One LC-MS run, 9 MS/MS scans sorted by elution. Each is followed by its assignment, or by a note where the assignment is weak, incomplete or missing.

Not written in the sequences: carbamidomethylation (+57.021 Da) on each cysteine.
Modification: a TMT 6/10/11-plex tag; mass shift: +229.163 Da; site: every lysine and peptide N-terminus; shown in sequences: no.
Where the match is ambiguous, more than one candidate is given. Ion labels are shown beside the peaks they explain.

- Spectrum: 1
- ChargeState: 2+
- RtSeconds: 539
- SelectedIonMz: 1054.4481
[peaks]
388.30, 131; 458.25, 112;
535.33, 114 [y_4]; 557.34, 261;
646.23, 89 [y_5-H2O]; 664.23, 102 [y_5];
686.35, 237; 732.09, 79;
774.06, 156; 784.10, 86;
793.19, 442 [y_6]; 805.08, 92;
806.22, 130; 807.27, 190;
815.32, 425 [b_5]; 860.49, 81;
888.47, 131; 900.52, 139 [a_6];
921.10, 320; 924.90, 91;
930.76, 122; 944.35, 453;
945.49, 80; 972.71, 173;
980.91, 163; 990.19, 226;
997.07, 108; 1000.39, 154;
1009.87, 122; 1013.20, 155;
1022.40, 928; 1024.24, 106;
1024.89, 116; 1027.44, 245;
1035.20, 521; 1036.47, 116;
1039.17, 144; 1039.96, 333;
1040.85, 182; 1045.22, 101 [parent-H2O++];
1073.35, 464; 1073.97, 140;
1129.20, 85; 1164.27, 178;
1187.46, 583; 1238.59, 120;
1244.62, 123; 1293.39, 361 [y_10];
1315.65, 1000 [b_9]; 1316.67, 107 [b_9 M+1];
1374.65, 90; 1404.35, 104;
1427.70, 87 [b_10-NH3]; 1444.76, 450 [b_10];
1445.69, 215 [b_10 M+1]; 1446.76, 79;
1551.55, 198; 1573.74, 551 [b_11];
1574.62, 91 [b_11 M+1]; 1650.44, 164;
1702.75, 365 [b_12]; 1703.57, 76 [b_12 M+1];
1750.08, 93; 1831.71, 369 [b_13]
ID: QNDLDIEEEEEEEEE (moderate)

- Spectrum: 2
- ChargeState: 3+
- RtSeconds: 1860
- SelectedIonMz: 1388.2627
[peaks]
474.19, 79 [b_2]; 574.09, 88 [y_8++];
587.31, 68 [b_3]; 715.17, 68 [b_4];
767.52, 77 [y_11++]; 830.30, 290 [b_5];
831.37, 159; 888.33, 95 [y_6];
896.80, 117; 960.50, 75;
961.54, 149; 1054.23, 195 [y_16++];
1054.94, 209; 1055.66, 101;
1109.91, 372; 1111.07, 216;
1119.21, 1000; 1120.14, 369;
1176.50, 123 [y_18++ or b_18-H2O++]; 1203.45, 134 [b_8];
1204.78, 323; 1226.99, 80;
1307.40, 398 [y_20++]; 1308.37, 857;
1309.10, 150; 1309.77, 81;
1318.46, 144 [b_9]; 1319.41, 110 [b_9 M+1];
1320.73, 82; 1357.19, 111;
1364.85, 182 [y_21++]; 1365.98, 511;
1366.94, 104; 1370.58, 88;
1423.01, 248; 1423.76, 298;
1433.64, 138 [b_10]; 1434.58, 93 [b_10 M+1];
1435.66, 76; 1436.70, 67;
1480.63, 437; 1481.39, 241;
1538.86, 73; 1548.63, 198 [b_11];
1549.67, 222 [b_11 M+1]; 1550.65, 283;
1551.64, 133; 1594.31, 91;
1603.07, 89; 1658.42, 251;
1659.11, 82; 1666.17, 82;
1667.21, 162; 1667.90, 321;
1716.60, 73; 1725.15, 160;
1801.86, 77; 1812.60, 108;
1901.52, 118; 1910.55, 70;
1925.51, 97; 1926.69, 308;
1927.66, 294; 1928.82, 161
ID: DEIQDEEDDDDYVDEGEEEEEEEEEGLRGEK with an M+2 precursor (very high)
Molecular formula: C163[13C]8H256N38[15N]2O80
Taxon: Mus musculus

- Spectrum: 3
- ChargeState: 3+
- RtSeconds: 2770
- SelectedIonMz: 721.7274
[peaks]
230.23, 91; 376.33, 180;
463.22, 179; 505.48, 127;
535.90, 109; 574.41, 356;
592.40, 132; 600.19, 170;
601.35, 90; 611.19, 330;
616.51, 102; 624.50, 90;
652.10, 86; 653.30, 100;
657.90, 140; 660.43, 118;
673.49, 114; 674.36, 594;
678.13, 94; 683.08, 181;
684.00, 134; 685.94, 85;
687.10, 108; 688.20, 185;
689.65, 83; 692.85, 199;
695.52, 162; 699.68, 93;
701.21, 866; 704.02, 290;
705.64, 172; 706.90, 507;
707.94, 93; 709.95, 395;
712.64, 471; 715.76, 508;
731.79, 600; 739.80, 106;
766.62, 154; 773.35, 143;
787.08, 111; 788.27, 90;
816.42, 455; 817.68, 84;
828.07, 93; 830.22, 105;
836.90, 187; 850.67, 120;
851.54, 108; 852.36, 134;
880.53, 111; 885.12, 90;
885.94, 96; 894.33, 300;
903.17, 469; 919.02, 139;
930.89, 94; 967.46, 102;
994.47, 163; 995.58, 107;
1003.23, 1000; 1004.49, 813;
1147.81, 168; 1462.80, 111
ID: unknown

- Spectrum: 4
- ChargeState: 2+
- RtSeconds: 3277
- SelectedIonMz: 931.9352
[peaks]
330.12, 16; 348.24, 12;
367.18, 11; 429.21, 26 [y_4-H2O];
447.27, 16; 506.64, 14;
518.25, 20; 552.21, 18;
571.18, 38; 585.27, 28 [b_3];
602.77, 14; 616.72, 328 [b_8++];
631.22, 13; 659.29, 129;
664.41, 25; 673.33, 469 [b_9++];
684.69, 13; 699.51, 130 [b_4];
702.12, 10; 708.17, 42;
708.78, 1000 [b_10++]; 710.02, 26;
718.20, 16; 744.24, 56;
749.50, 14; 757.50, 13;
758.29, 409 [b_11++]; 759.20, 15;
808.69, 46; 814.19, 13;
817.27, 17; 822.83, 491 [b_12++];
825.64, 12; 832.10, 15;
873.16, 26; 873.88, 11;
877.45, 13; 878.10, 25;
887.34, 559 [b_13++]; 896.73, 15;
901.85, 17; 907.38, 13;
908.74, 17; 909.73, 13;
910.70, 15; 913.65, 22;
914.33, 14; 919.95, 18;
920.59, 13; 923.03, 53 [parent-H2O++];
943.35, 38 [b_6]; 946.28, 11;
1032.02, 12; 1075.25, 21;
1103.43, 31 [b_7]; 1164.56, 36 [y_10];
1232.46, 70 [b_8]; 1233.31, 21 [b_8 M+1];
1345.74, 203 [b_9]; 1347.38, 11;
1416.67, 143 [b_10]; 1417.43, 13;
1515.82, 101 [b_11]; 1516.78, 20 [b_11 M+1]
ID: HSMNPFCEIAVEEA (very high)
Molecular formula: C77[13C]4H124N19[15N]O26S2

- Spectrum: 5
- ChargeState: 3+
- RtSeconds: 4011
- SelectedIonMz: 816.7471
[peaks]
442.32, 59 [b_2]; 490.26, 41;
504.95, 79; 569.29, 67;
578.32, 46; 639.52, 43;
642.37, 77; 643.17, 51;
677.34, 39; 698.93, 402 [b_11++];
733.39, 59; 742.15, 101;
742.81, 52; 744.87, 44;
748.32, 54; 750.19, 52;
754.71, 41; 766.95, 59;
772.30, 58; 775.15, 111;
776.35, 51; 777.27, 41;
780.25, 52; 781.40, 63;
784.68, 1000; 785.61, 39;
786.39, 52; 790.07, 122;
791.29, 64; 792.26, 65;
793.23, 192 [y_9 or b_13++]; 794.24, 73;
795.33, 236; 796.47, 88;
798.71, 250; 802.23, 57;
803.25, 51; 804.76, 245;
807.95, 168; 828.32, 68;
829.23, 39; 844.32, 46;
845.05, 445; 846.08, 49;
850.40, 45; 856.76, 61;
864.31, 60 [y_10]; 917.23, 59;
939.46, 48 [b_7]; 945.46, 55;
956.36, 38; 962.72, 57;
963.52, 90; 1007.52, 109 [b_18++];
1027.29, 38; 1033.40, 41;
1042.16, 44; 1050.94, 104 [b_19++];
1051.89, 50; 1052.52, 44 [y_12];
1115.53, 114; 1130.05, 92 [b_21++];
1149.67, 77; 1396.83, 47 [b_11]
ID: VIPATDLSEQISTAGTEASGTGN (low)

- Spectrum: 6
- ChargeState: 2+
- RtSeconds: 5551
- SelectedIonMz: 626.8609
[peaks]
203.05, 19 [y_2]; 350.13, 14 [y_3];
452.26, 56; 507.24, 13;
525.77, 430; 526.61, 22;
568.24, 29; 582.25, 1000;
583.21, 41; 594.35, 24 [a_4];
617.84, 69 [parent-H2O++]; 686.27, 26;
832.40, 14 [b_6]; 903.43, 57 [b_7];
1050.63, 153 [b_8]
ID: ATGYPLAFIA (high)
Molecular formula: C58[13C]4H94N11[15N]O15
Taxon: Mus musculus

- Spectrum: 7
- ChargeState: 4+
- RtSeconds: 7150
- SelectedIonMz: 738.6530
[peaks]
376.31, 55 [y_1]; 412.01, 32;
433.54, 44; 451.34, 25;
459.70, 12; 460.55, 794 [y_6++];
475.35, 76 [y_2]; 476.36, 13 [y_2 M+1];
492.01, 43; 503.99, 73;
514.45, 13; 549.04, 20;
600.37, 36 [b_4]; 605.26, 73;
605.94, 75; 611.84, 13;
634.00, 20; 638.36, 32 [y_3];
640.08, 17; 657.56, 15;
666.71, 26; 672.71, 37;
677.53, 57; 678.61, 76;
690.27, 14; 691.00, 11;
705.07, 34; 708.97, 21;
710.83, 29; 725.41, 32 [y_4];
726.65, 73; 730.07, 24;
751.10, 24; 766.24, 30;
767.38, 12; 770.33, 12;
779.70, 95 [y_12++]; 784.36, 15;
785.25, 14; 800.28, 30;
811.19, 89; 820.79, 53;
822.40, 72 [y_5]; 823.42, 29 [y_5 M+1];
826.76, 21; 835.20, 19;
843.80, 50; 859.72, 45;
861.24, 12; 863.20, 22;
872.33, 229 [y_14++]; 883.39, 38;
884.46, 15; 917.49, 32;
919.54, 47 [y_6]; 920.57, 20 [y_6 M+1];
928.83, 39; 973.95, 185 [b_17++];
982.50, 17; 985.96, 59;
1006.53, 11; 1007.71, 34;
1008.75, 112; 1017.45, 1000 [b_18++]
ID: LAADPSVVNLGQGFPDISPPSYVK plus a sodium ion in place of a proton (+21.982 Da), site not determined (high)
Taxon: Mus musculus

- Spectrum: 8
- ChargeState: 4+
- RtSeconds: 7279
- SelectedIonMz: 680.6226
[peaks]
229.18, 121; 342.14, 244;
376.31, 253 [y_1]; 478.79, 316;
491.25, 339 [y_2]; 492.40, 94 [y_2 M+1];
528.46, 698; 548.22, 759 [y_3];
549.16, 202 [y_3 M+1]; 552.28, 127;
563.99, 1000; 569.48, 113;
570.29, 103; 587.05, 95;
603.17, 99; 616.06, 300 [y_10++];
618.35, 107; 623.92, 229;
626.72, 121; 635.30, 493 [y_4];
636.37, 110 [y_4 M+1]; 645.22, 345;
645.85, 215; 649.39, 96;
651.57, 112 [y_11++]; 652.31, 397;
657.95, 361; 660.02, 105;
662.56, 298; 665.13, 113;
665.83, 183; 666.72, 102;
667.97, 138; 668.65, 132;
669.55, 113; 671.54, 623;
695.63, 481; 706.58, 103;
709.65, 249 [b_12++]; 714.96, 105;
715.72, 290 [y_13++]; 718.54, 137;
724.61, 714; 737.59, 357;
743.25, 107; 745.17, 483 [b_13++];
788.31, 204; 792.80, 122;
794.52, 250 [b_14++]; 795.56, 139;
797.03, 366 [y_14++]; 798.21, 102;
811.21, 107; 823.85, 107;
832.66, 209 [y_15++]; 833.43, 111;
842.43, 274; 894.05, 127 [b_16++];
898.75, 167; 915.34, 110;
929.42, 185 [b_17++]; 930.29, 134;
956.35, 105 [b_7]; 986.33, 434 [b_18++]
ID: SINPDEAVAYGAAVQAAILSGDK with an M+1 precursor (high)
Molecular formula: C114[13C]8H198N28[15N]2O39
Taxon: Mus musculus

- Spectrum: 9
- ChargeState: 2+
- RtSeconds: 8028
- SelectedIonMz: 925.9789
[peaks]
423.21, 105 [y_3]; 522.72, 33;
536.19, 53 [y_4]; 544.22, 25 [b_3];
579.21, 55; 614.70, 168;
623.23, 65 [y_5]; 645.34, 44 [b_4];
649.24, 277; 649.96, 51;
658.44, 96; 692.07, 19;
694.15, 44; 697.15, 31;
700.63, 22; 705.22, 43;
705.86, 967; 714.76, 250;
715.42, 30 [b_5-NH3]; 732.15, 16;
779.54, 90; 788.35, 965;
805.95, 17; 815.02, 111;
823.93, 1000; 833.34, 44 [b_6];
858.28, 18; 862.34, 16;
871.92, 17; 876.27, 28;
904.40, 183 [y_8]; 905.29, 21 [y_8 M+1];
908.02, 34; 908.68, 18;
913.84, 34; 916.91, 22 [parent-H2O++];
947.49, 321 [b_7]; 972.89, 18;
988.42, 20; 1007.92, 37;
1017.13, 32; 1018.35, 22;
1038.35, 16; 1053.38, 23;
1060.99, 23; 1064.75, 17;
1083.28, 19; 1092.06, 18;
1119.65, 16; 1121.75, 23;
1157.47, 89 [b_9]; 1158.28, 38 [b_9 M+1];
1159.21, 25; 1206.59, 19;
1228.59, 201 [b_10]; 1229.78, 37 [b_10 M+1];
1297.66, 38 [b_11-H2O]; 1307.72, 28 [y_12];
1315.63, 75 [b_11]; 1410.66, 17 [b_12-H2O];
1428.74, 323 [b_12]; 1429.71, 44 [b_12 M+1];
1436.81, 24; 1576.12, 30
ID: GQETSTNPIASIFAW (very high)
Molecular formula: C81[13C]4H128N19[15N]O26
Taxon: Mus musculus

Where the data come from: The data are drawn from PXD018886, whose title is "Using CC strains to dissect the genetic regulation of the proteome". Species sampled: Mus musculus. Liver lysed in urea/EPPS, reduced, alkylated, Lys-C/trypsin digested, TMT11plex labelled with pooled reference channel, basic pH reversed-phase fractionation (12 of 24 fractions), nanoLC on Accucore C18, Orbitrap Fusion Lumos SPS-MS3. Conditions of this sample: material: liver; strain: Collaborative Cross inbred strains (mixed); mixed: 10 Collaborative Cross mice of both sexes plus pooled reference channel. Protein cleavage by trypsin. The peptide ions were fragmented by CID; the mass spectrometer was Orbitrap Fusion Lumos. The fragment scans are low resolution (about ±0.5 m/z).